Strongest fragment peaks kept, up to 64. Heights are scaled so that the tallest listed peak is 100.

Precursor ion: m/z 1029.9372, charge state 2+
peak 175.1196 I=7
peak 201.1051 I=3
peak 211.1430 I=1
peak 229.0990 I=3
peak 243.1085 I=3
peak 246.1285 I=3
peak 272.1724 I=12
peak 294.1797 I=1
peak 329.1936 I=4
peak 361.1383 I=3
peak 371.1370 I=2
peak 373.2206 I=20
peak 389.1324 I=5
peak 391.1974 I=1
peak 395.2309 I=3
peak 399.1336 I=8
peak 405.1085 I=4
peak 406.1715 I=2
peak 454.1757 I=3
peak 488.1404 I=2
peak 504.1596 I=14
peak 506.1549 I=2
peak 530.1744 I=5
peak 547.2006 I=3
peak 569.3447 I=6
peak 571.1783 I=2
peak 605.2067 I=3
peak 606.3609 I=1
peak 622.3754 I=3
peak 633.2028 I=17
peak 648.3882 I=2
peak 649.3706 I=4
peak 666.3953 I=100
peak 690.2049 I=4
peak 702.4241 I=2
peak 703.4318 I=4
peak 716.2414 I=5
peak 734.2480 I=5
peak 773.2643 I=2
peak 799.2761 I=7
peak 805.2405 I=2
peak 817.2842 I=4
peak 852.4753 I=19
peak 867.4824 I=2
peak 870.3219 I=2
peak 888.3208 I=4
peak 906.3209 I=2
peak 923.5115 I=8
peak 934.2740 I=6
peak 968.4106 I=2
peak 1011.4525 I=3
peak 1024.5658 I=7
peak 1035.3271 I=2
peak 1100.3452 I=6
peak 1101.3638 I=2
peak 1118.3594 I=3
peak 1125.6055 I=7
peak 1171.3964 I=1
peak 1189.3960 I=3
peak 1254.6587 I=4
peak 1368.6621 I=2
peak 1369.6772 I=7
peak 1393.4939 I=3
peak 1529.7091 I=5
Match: C(+39.99)SAPMC(+57.02)DETTAWPPVTPR
Confidence: 70%
Other possibilities: none close
Peak annotations:
y1 175.1196
y2 272.1724
y3 373.2206
y5 569.3447
y6 666.3953
y7 852.4753
y8 923.5115
y9 1024.5658
y10 1125.6055
y11 1254.6587
y12 1369.6772
y13 1529.7091
b4 399.1336
b5 530.1744
b6 690.2049
b7 805.2405
b8 934.2740
b9 1035.3271
b12 1393.4939
y6-H2O 648.3882
y6-NH3 649.3706
b10-H2O 1118.3594
b11-H2O 1189.3960
a4 371.1370
PM-CO internal 201.1051
PM internal 229.0990
PPV internal 294.1797
PMC(+57.02) internal 389.1324
PPVT internal 395.2309
C(+57.02)DE internal 405.1085
PMC(+57.02)D internal 504.1596
C(+57.02)DET internal 506.1549
PMC(+57.02)DE internal 633.2028
PMC(+57.02)DET internal 734.2480

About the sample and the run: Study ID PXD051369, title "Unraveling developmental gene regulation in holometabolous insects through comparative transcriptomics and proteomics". Derived from Bombyx mori. Proteolytic enzyme: trypsin. Fragmentation: HCD; instrument: Orbitrap Exploris 480.